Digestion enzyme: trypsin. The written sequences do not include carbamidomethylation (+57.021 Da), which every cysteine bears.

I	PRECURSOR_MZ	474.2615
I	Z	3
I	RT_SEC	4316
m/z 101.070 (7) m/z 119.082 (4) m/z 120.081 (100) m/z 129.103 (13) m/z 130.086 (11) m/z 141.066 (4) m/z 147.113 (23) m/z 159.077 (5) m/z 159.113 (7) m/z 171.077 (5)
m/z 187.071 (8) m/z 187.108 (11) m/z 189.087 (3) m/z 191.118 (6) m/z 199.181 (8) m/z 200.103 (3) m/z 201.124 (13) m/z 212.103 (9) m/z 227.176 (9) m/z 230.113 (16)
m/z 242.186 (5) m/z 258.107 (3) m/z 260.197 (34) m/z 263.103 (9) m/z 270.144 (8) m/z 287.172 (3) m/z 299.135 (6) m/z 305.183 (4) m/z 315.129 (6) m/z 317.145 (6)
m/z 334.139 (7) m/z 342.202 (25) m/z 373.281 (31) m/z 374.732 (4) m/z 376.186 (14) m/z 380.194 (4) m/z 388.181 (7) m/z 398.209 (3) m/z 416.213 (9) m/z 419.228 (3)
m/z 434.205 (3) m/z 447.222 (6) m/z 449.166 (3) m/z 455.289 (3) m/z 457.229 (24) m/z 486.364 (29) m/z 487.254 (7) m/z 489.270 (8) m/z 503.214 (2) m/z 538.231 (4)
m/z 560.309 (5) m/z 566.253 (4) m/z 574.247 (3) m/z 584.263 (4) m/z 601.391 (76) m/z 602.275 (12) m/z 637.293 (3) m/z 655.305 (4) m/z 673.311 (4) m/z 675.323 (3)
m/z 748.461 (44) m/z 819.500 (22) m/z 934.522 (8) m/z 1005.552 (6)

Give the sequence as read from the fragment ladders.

The precursor at m/z 474.2615, charge 3+, has a neutral mass of 1419.763 Da.

The y ladder begins at 19.018 (water plus a proton) and is read from the C-terminus:
y1 147.113: +128.095 = K
y2 260.197: +113.084 = L/I
y3 373.281: +113.084 = L/I
y4 486.364: +113.083 = L/I
y5 601.391: +115.027 = D
y6 748.461: +147.070 = F
y7 819.500: +71.039 = A
y8 934.522: +115.022 = D
y9 1005.552: +71.030 = A
From the last y ion to the whole peptide (MH+): 415.22 = a gap, not read here

b ions in order from the N-terminus, measured from a proton (1.007):
b2 187.108: +186.101 = a mass that would fit S + V
b4 416.213: +229.105 = a mass that would fit Q + T
b5 487.254: +71.041 = A
b6 602.275: +115.021 = D
b7 673.311: +71.036 = A

Reading, N- to C-terminus: [186.101][229.105]ADAFDLLLK (unresolved stretches are given as masses). Leu and Ile weigh the same, so both are written L.

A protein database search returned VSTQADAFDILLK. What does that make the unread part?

186.101 Da is VS, whose residues add up to 186.100.
229.105 Da is TQ, whose residues add up to 229.106.
The whole peptide comes to 1419.761 Da, against 1419.763 measured.

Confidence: secure
Peak annotations: 101.070 [immonium Q], 120.081 [immonium F], 129.103 [y1-H2O], 130.086 [y1-NH3], 147.113 [y1], 159.077 [internal-AD-CO], 159.113 [a2], 171.077 [internal-ST-H2O], 187.071 [internal-AD], 187.108 [b2], 189.087 [internal-ST], 199.181 [internal-IL-CO], 200.103 [internal-QA], 212.103 [internal-TQ-H2O], 227.176 [internal-IL], 230.113 [internal-TQ], 242.186 [y2-H2O], 258.107 [internal-ADA], 260.197 [y2], 263.103 [internal-FD], 270.144 [b3-H2O], 299.135 [internal-STQ-H2O], 315.129 [internal-QAD], 317.145 [internal-STQ], 334.139 [internal-DAF], 342.202 [internal-DIL], 373.281 [y3], 374.732 [y6^2+], 376.186 [internal-FDI], 388.181 [internal-STQA], 398.209 [b4-H2O], 416.213 [b4], 447.222 [internal-AFDI], 449.166 [internal-DAFD], 455.289 [internal-DILL], 486.364 [y4], 487.254 [b5], 489.270 [internal-FDIL], 584.263 [b6-H2O], 601.391 [y5], 602.275 [b6], 655.305 [b7-H2O], 673.311 [b7], 748.461 [y6], 819.500 [y7], 934.522 [y8], 1005.552 [y9]